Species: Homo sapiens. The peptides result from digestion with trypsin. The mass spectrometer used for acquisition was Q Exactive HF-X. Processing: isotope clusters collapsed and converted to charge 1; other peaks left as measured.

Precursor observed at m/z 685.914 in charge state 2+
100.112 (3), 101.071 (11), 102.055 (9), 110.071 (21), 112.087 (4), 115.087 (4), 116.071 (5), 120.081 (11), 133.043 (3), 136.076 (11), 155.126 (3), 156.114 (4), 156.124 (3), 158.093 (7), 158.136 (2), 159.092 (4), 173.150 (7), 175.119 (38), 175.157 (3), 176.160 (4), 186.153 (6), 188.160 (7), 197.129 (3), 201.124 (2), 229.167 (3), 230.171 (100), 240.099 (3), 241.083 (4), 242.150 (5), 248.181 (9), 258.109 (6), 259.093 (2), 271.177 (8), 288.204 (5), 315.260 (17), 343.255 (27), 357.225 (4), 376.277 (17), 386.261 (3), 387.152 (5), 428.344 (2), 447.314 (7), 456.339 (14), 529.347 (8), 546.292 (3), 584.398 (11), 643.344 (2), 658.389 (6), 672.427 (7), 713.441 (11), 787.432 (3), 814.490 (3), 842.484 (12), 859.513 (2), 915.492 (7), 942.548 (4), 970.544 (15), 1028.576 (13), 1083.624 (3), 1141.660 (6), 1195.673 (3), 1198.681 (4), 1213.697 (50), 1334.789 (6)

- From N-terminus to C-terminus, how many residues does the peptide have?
  Length: 9 residues.

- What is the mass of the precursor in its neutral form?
  (m/z − 1.00728) × 2 = 1369.813 Da.

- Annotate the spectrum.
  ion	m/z
y1 +R	175.12
y2 +L	288.20
y4 +QI	529.35
y5 +E	658.39
y6 +E	787.43
y7 +Q	915.49
y8 +I	1028.58
b1 +[TMT6plex]-L	343.26
b2 +I	456.34
b3 +Q	584.40
b4 +E	713.44
b5 +E	842.48
b6 +Q	970.54
b7 +I	1083.62
y1-NH3	158.09
y2-NH3	271.18
a1	315.26
a2	428.34
a5	814.49
a6	942.55
internal QEE	387.15
Imm-Q	101.07
Imm-E	102.06
Imm-R-NH3	112.09
cleaved tag	230.17

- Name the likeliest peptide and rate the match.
  * [TMT6plex]-LIQEEQILR - 99%

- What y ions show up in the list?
  y1, y2, y4, y5, y6, y7 and y8.